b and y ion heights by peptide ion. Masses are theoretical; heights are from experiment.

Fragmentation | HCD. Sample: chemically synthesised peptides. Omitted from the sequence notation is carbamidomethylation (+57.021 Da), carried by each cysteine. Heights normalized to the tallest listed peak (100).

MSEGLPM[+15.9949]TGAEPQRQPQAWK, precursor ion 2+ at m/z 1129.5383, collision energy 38
147.113	13	y1
219.080	32	b2
333.192	65	y2
404.229	37	y3
405.144	49	b4
629.341	51	y5
870.928	18	y15++
1138.612	100	y9
1267.654	10	y10
1395.713	33	y12

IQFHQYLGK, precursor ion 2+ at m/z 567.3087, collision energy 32
147.113	31	y1
204.134	70	y2
242.150	69	b2
317.218	25	y3
373.203	22	y6++
389.218	4	b3
446.737	27	y7++
480.282	30	y4
510.767	14	y8++
526.277	12	b4
608.340	36	y5
654.336	19	b5
745.399	43	y6
817.399	30	b6
892.468	100	y7
930.483	15	b7
1020.526	15	y8

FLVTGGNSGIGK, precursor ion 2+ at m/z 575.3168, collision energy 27
147.113	12	y1
204.134	15	y2
261.160	100	b2
317.218	3	y3
360.228	21	b3
374.240	2	y4
395.706	4	y9++
445.241	15	y10++
461.272	10	y5
461.276	10	b4
632.336	13	y7
689.358	48	y8
689.362	48	b7
776.394	5	b8
790.405	82	y9
889.474	63	y10

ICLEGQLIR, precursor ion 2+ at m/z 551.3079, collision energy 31
175.119	11	y1
274.122	58	b2
288.203	4	y2
387.206	7	b3
401.287	4	y3
414.751	1	y7++
494.766	21	y8++
516.249	3	b4
586.367	35	y5
715.410	55	y6
828.494	100	y7
988.524	30	y8

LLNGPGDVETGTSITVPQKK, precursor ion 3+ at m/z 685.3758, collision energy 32
147.113	5	y1
227.175	31	b2
250.663	1	y4++
275.208	9	y2
300.197	1	y5++
341.218	6	b3
350.721	1	y6++
403.266	2	y3
407.263	2	y7++
450.779	2	y8++
500.319	100	y4
529.814	2	y10++
580.338	3	y11++
599.388	10	y5
644.859	5	y12++
667.341	3	b7
694.393	5	y13++
700.435	24	y6
751.907	3	y14++
766.409	1	b8
780.417	4	y15++
813.519	6	y7
828.944	23	y16++
857.455	18	y17++
895.452	1	b9
900.551	10	y8
914.476	18	y18++
971.018	2	y19++
996.500	1	b10
1001.599	4	y9
1053.521	1	b11
1058.620	8	y10
1159.668	9	y11
1288.711	8	y12
1387.779	3	y13
1559.828	1	y15

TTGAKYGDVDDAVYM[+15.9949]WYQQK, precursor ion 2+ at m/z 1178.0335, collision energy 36
147.113	23	y1
203.103	27	b2
260.124	60	b3
275.171	45	y2
331.161	59	b4
403.230	33	y3
459.256	24	b5
562.249	19	b11++
566.293	100	y4
597.767	11	b12++
622.320	53	b6
679.341	16	b7
752.373	59	y5
794.368	23	b8
893.436	12	b9
899.408	21	y6
1008.463	20	b10
1062.471	25	y7
1194.527	31	b12
1293.596	22	b13

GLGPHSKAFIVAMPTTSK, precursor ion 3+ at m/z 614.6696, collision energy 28
147.113	4	y1
171.113	12	b2
228.134	4	b3
234.145	3	y2
267.150	4	y5++
325.187	3	b4
335.193	4	y3
368.189	2	y7++
417.723	5	y8++
448.243	23	b9++
462.246	4	b5
504.785	33	b10++
533.293	83	y5
549.278	3	b6
554.319	22	b11++
589.838	19	b12++
655.358	9	b13++
664.333	45	y6
677.373	9	b7
735.371	100	y7
748.410	10	b8
807.937	4	y15++
834.439	76	y8
836.448	15	y16++
895.478	29	b9
947.523	15	y9
1008.562	17	b10

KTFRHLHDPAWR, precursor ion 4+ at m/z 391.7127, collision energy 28
175.119	13	y1
265.148	62	y4++
307.512	5	b7+++
322.661	6	y5++
345.854	20	b8+++
361.198	43	y2
391.191	5	y6++
392.235	27	b6++
432.235	39	y3
445.567	3	y10+++
460.764	13	b7++
479.250	49	y11+++
516.262	16	y8++
518.278	35	b8++
529.288	100	y4
566.804	3	b9++
644.315	9	y5
783.462	3	b6

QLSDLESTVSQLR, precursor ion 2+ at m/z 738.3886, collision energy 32
175.119	13	y1
242.150	25	b2
288.203	8	y2
329.182	8	b3
416.262	6	y3
444.209	8	b4
503.294	37	y4
557.293	2	b5
602.362	20	y5
686.336	2	b6
703.410	31	y6
790.442	100	y7
919.484	81	y8
1032.568	36	y9
1060.516	1	b10
1147.595	22	y10
1234.627	90	y11
1347.711	6	y12

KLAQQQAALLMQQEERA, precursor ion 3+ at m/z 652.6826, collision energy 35
242.186	4	b2
246.156	25	y2
285.174	4	b5++
313.223	5	b3
349.203	18	b6++
375.199	29	y3
380.683	4	y6++
384.722	29	b7++
420.240	13	b8++
441.282	5	b4
446.203	6	y7++
476.782	6	b9++
502.745	3	y8++
504.241	37	y4
569.341	6	b5
632.300	63	y5
694.354	6	y12++
697.399	24	b6
760.358	95	y6
768.436	23	b7
839.473	73	b8
891.399	100	y7
952.557	60	b9
1004.483	36	y8
1065.641	14	b10
1117.567	11	y9